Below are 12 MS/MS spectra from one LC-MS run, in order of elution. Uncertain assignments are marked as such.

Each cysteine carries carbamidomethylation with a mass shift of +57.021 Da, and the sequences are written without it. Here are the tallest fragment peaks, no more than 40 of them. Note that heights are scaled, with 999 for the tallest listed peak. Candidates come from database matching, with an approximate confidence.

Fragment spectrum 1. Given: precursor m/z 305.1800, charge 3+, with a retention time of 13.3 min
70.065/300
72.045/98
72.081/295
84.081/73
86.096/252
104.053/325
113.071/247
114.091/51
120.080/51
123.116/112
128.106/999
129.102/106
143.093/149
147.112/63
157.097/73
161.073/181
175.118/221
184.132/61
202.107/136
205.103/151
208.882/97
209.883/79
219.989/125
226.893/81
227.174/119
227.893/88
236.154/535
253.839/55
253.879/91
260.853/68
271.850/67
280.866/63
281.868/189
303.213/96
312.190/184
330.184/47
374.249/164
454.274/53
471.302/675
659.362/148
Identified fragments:
- y1, 175.118
- y2, 303.213
- y3, 374.249
- y4, 471.302
- y4++, 236.154
- y6, 659.362
- y6++, 330.184
- b3, 312.190
- y4-NH3, 454.274
- a1, 128.106
- a2, 227.174
- int. VG-CO, 129.102
- int. VG, 157.097
- imm. P, 70.065
- imm. V, 72.081
- imm. K-NH3, 84.081
- imm. L/I, 86.096
- imm. M, 104.053
Putative peptide: [Acetyl]-LVGMPAKR [90%]
Share of listed intensity explained: 67%; Cleavages seen: 6 of 7; Source protein: Stress-70 protein, mitochondrial (Hspa9, P38647)

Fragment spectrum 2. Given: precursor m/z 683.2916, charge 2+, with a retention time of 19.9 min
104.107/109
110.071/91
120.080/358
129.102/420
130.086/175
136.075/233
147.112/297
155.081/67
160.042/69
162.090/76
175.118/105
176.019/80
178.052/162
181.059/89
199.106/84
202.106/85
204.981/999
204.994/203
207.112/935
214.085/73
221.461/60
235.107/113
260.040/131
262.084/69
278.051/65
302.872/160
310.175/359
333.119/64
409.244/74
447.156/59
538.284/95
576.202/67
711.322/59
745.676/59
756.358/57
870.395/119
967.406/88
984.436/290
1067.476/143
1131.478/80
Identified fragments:
- y1, 147.112
- y2, 310.175
- y3, 409.244
- y4, 538.284
- y5, 756.358
- y6, 870.395
- y7, 984.436
- y8, 1131.478
- b2, 235.107
- y1-H2O, 129.102
- y1-NH3, 130.086
- y7-NH3, 967.406
- y8-CH4SO, 1067.476
- a2, 207.112
- int. M[Oxidation]N, 262.084
- int. NW[Dioxidation], 333.119
- int. NNW[Dioxidation]E, 576.202
- imm. F, 120.080
- imm. Y, 136.075
Putative peptide: SFM[Oxidation]NNW[Dioxidation]EVYK [90%]
Share of listed intensity explained: 58%; Cleavages seen: 8 of 9; Source protein: ATP-dependent 6-phosphofructokinase, muscle type (Pfkm, P47857)

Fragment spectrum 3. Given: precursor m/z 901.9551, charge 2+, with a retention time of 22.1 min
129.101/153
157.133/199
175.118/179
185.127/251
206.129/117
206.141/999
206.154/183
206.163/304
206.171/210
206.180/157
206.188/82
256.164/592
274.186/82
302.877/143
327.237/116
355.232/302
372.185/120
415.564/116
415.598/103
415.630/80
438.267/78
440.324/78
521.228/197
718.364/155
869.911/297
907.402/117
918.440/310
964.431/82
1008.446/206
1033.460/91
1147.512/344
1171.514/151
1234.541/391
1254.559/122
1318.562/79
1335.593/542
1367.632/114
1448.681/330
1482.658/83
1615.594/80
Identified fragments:
- y1, 175.118
- y2, 274.186
- y7, 718.364
- y9, 918.440
- y10, 1033.460
- y12, 1147.512
- y13, 1234.541
- y14, 1335.593
- y15, 1448.681
- b2, 185.127
- b3, 256.164
- b4, 355.232
- y14-NH3, 1318.562
- a2, 157.133
- a4, 327.237
Putative peptide: AIAVLTSGGDAQ[Deamidated]GMNAAVR [95%]
Share of listed intensity explained: 48%; Cleavages seen: 11 of 18; Source protein: ATP-dependent 6-phosphofructokinase, muscle type (Pfkm, P47857)

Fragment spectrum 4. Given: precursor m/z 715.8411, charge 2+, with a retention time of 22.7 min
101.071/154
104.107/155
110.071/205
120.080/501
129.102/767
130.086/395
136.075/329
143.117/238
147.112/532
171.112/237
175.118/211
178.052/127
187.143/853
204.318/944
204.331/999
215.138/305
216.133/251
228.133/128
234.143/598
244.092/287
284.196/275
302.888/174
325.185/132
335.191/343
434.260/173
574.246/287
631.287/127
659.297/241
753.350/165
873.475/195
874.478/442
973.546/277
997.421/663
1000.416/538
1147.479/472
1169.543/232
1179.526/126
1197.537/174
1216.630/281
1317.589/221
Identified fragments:
- y1, 147.112
- y2, 234.143
- y3, 335.191
- y4, 434.260
- y9, 1000.416
- y10, 1147.479
- y10++, 574.246
- y12, 1317.589
- y12++, 659.297
- b2, 171.112
- b3, 284.196
- b9, 997.421
- b11, 1197.537
- y1-H2O, 129.102
- y1-NH3, 130.086
- y2-H2O, 216.133
- b11-H2O, 1179.526
- a2, 143.117
- a11, 1169.543
- int. QD, 244.092
- imm. Q, 101.071
- imm. F, 120.080
Putative peptide: IGIFGQDEDVTSK plus a sodium ion in place of a proton (+21.982 Da), site not determined [90%]
Source protein: Sarcoplasmic/endoplasmic reticulum calcium ATPase 2 (Atp2a2, O55143)

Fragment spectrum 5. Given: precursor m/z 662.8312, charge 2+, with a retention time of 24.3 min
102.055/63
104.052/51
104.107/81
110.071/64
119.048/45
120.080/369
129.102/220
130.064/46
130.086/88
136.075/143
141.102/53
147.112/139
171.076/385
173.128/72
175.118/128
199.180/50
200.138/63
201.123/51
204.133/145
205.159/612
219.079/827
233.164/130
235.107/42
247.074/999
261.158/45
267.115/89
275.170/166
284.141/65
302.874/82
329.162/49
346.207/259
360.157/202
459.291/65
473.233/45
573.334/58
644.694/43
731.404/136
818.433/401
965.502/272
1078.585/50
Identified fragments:
- y1, 147.112
- y2, 204.133
- y3, 275.170
- y4, 346.207
- y5, 459.291
- y6, 573.334
- y8, 731.404
- y9, 818.433
- y10, 965.502
- y11, 1078.585
- b2, 247.074
- b3, 360.157
- y1-H2O, 129.102
- y1-NH3, 130.086
- a2, 219.079
- int. LF-CO, 233.164
- int. FS, 235.107
- int. LF, 261.158
- imm. M, 104.052
- imm. F, 120.080
Putative peptide: N[Deamidated]MLFSGTNIAAGK [99%]
Share of listed intensity explained: 68%; Cleavages seen: 10 of 12

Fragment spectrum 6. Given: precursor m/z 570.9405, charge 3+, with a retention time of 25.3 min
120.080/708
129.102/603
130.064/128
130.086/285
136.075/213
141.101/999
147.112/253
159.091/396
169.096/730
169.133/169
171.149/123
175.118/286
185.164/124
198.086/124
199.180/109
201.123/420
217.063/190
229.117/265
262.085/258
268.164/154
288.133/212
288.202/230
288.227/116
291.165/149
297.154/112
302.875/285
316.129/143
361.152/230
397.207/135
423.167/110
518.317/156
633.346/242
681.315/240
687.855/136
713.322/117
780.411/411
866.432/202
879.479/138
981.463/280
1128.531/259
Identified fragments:
- y1, 147.112
- y3, 291.165
- y6, 681.315
- y8, 866.432
- y9, 981.463
- y10, 1128.531
- b2, 169.096
- b3, 268.164
- b4, 397.207
- y1-H2O, 129.102
- y1-NH3, 130.086
- y12-H2O++, 713.322
- a2, 141.101
- int. VE-CO, 201.123
- int. VE, 229.117
- int. EW-CO, 288.133
- int. EW, 316.129
- imm. F, 120.080
- imm. W, 159.091
Putative peptide: [Delta:H(2)C(2)]-AAVEWFDGKDFQGSK [85%]; alternatively anything else [15%]
Share of listed intensity explained: 63%; Cleavages seen: 9 of 14; Source protein: RNA-binding protein EWS (Ewsr1, Q61545)

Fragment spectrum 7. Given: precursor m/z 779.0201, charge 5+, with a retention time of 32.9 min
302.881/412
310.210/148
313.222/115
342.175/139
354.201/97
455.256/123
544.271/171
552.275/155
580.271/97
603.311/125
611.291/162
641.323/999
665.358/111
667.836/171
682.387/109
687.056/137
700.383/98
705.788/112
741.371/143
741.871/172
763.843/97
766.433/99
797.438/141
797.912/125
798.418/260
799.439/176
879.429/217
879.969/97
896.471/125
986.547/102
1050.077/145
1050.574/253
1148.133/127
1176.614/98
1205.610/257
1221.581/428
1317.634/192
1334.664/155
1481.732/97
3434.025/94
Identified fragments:
- y6, 544.271
- y7, 641.323
- y9, 879.429
- y13, 1221.581
- y13++, 611.291
- y14, 1334.664
- y14++, 667.836
- y15, 1481.732
- y15++, 741.371
- y16++, 797.912
- b5, 455.256
- b7, 682.387
- b19++, 1050.077
- b19+++, 700.383
- b21++, 1148.133
- y14-NH3, 1317.634
- b6-NH3, 552.275
- b7-NH3, 665.358
- int. LVP, 310.210
- int. INN, 342.175
- y15++ isotope, 741.871
- y16++ isotope, 798.418
- b19++ isotope, 1050.574
Putative peptide: LGGINNILVPHQRPSVFQQPVIFLGADVTHPPAGDGK with an M+2 precursor [50%]; alternatively LGGINNILVPHQ[Deamidated]RPSVFQQPVIFLGADVTHPPAGDGK with an M+1 precursor [35%]; alternatively anything else [15%]
Source protein: Protein argonaute-3 (Ago3, Q8CJF9)

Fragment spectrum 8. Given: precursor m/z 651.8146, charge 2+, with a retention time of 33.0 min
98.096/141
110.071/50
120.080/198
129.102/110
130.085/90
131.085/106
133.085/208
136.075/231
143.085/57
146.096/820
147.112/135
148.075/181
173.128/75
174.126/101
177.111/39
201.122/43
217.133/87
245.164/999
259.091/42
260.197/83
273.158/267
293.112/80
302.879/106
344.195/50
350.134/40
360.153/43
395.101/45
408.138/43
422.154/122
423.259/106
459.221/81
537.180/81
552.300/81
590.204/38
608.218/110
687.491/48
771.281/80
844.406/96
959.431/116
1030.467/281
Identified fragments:
- y1, 147.112
- y2, 260.197
- y3, 423.259
- y4, 552.300
- y6, 844.406
- y7, 959.431
- y8, 1030.467
- b2, 273.158
- b3, 344.195
- b4, 459.221
- y1-H2O, 129.102
- y1-NH3, 130.085
- a1, 98.096
- a2, 245.164
- int. EE, 259.091
- int. YE, 293.112
- int. ADY, 350.134
- int. DYE, 408.138
- int. YEE, 422.154
- int. DYEE, 537.180
- imm. F, 120.080
- imm. Y, 136.075
Putative peptide: [Delta:H(2)C(2)]-VFADYEEYIK [85%]; alternatively anything else [15%]
Share of listed intensity explained: 61%; Cleavages seen: 7 of 9; Source protein: Glycogen phosphorylase, muscle form (Pygm, Q9WUB3)

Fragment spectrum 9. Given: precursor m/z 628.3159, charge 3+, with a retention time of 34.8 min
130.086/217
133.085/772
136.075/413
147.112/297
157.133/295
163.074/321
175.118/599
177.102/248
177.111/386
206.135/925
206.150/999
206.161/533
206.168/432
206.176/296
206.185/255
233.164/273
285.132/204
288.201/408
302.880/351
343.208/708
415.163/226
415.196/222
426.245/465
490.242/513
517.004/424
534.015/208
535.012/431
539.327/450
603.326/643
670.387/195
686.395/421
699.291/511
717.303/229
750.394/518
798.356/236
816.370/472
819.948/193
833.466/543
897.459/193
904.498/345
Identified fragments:
- y1, 175.118
- y3, 343.208
- y4, 490.242
- y5, 603.326
- y6, 750.394
- y7, 897.459
- b7, 717.303
- b8, 816.370
- y4-CH4SO, 426.245
- y5-CH4SO, 539.327
- y6-CH4SO, 686.395
- y7-CH4SO, 833.466
- y8-CH4SO, 904.498
- b7-H2O, 699.291
- b8-H2O, 798.356
Putative peptide: VN[Deamidated]GSEQTVVAFFIM[Oxidation]PAR [90%]; alternatively VNGSEQ[Deamidated]TVVAFFIM[Oxidation]PAR [5%]
Share of listed intensity explained: 42%; Cleavages seen: 8 of 16; Source protein: Glycogen [starch] synthase, muscle (Gys1, Q9Z1E4)

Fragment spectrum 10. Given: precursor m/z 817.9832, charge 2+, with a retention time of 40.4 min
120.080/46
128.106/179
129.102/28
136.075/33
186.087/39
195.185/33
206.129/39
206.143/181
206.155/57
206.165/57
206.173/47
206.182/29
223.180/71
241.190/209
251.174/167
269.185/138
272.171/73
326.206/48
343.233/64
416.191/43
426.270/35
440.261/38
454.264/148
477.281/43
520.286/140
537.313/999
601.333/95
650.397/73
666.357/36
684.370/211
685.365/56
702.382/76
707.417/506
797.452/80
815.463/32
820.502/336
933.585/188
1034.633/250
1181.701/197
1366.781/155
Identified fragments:
- y2, 272.171
- y4, 440.261
- y5, 537.313
- y6, 650.397
- y7, 707.417
- y8, 820.502
- y9, 933.585
- y10, 1034.633
- y11, 1181.701
- y13, 1366.781
- b2, 269.185
- b3, 326.206
- b4, 454.264
- b5, 601.333
- b6, 702.382
- b7, 815.463
- y5-NH3, 520.286
- b2-H2O, 251.174
- b6-H2O, 684.370
- b7-H2O, 797.452
- a1, 128.106
- a2, 241.190
- a4, 426.270
- int. GQ, 186.087
- imm. F, 120.080
Putative peptide: [Acetyl]-LLGQFTLIGIPPAPR [85%]; alternatively anything else [15%]
Share of listed intensity explained: 85%; Cleavages seen: 11 of 14; Source protein: Stress-70 protein, mitochondrial (Hspa9, P38647)

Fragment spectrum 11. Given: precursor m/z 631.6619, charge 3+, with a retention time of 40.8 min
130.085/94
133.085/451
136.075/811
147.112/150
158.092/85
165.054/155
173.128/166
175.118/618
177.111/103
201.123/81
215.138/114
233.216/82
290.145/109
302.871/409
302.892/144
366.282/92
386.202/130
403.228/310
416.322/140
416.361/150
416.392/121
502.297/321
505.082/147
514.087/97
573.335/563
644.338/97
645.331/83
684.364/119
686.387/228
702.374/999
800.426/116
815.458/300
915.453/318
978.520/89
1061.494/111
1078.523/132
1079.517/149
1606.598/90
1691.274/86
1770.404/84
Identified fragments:
- y1, 175.118
- y2, 290.145
- y3, 403.228
- y4, 502.297
- y5, 573.335
- y6, 702.374
- y7, 815.458
- y8, 978.520
- b5, 644.338
- b7, 800.426
- b8, 915.453
- b9, 1078.523
- y1-NH3, 158.092
- y3-NH3, 386.202
- y6-H2O, 684.364
- b9-NH3, 1061.494
- imm. Y, 136.075
- b9 isotope, 1079.517
Putative peptide: [Delta:H(2)C(2)]-LKDFNVGDYIEAVLDR [85%]; alternatively anything else [15%]
Share of listed intensity explained: 62%; Cleavages seen: 10 of 15; Source protein: Glycogen phosphorylase, brain form (Pygb, Q8CI94)

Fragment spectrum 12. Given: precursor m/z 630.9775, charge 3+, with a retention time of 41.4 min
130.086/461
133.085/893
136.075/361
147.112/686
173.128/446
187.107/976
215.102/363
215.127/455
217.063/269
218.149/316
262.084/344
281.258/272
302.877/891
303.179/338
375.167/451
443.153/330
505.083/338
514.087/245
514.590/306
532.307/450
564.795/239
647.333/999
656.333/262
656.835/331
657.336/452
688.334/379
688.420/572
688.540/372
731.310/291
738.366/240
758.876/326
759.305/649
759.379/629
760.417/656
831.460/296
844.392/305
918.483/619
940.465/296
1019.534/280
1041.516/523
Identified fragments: none made
Putative peptide: unidentified

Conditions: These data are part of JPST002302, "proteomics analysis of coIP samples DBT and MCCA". Source organism: Mus musculus. The sample: genotype: wild type; treatment: anti-DBT antibody pull-down. Digestion: trypsin. The instrument was Q Exactive, and the fragmentation method was HCD.